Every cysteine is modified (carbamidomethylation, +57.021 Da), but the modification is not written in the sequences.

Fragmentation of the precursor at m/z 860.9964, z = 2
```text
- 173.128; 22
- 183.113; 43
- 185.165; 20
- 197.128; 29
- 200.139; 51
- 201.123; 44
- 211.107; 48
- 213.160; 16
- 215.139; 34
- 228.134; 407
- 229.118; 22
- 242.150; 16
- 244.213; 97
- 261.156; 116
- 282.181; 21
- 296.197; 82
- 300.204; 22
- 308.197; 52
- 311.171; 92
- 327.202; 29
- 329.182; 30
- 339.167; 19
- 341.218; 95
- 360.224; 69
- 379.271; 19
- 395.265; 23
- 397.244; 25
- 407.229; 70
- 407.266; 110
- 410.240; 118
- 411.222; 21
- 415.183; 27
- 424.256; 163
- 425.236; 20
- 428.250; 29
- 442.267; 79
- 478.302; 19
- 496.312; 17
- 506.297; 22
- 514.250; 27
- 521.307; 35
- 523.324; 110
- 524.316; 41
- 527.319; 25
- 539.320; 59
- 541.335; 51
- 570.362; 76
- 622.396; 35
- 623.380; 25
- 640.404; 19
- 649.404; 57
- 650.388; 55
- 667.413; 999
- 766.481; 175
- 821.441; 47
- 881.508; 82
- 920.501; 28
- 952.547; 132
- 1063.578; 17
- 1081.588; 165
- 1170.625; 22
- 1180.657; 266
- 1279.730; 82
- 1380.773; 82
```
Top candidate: LNLTVVEADVPPLVNK
How sure: 0.99
Other candidates: n/a
PTMs: none | Calculated monoisotopic mass: 1719.9771 Da | Intensity explained: 82% | Protein: TBC1 domain family member 23 (EHI_126040, C4LVY9) | Species: Entamoeba histolytica | Observed mass: 1719.978 Da
Explained peaks:
```text
- 173.128; 22 = TV-CO internal
- 183.113; 43 = TV-H2O internal
- 185.165; 20 = LV-CO internal
- 197.128; 29 = VP internal
- 200.139; 51 = a2
- 201.123; 44 = TV internal
- 211.107; 48 = b2-NH3
- 213.160; 16 = LV internal
- 215.139; 34 = LT internal
- 228.134; 407 = b2
- 229.118; 22 = VE internal
- 242.150; 16 = ?
- 244.213; 97 = ?
- 261.156; 116 = y2
- 282.181; 21 = ?
- 296.197; 82 = ?
- 300.204; 22 = ?
- 308.197; 52 = PPL internal
- 311.171; 92 = NLT-H2O internal
- 327.202; 29 = LVN internal
- 329.182; 30 = NLT internal
- 339.167; 19 = ?
- 341.218; 95 = b3
- 360.224; 69 = y3
- 379.271; 19 = ?
- 395.265; 23 = ?
- 397.244; 25 = ?
- 407.229; 70 = ?
- 407.266; 110 = VPPL internal
- 410.240; 118 = ?
- 411.222; 21 = ?
- 415.183; 27 = VEAD internal
- 424.256; 163 = b4-H2O
- 425.236; 20 = b4-NH3
- 428.250; 29 = NLTV internal
- 442.267; 79 = b4
- 478.302; 19 = ?
- 496.312; 17 = ?
- 506.297; 22 = ?
- 514.250; 27 = ?
- 521.307; 35 = PPLVN internal
- 523.324; 110 = b5-H2O
- 524.316; 41 = ?
- 527.319; 25 = ?
- 539.320; 59 = ?
- 541.335; 51 = b5
- 570.362; 76 = y5
- 622.396; 35 = b6-H2O
- 623.380; 25 = b6-NH3
- 640.404; 19 = b6
- 649.404; 57 = ?
- 650.388; 55 = y6-NH3
- 667.413; 999 = y6
- 766.481; 175 = y7
- 821.441; 47 = ?
- 881.508; 82 = y8
- 920.501; 28 = ?
- 952.547; 132 = y9
- 1063.578; 17 = y10-H2O
- 1081.588; 165 = y10
- 1170.625; 22 = ?
- 1180.657; 266 = y11
- 1279.730; 82 = y12
- 1380.773; 82 = y13
```

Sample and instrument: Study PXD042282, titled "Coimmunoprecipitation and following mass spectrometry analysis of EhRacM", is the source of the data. Source species: Entamoeba histolytica HM-1:IMSS. The proteins had been digested by trypsin. The measurements were made on Orbitrap Fusion Lumos.